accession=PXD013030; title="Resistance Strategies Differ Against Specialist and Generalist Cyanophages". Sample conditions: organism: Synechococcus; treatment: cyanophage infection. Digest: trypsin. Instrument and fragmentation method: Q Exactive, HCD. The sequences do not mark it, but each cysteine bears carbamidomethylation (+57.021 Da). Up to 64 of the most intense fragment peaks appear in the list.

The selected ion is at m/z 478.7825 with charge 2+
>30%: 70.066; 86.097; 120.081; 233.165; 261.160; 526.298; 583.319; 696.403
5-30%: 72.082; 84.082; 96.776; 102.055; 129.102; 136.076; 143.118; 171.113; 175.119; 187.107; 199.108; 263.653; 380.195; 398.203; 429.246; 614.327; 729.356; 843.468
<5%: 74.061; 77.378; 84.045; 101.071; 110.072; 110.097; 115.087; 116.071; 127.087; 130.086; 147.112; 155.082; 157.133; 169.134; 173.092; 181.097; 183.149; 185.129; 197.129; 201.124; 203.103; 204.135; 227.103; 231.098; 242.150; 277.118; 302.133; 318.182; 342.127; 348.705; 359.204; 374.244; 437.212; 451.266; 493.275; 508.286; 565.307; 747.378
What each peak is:
- y_1, 147.11
- y_2, 204.14
- y_5, 429.25
- y_6, 526.30
- y_6^2+, 263.65
- y_7, 583.32
- y_8, 696.40
- y_8^2+, 348.71
- y_9, 843.47
- b_2, 261.16
- b_3, 374.24
- y_1-18, 129.10
- y_1-17, 130.09
- y_2-17, 187.11
- a_2, 233.17
- internal-GP-28, 127.09
- internal-LG-28, 143.12
- internal-GP, 155.08
- internal-LG, 171.11
- internal-FLG, 318.18
- internal-PPGAG, 380.20
- immonium P, 70.07
- immonium K-17, 84.08
- immonium L/I, 86.10
- immonium F, 120.08
Candidate: IFLGPPGAGK, low; else LFLGPPGAGK, low
Observed mass: 955.550 Da